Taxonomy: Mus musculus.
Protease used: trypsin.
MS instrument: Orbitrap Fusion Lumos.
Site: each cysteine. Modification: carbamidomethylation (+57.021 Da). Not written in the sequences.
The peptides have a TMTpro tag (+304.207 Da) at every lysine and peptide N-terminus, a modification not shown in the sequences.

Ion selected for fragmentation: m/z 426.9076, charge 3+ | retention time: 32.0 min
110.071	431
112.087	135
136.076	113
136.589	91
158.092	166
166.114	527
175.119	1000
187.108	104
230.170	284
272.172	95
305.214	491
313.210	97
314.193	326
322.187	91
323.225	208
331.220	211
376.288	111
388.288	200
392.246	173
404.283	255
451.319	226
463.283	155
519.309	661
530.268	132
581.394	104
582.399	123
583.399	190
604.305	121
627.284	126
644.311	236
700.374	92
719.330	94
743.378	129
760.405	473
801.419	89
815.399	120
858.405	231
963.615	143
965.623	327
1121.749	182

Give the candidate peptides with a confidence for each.
VDVNTDRR, 95%

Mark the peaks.
immonium R-NH3 (112.09), y1-NH3 (158.09), y2(2+) (166.11), y1 (175.12), tag ion (305.21), y2-H2O (313.21), y2-NH3 (314.19), y2 (331.22), a1 (376.29), b1 (404.28), b2 (519.31), y4-NH3 (530.27), y5-NH3 (644.31), y6-NH3 (743.38), y6 (760.41), y7-NH3 (858.41)

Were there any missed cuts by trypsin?
Cleavage was missed after R7, for a total of 1.

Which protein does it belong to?
45 kDa calcium-binding protein (Sdf4, Q61112), residues 109 to 116.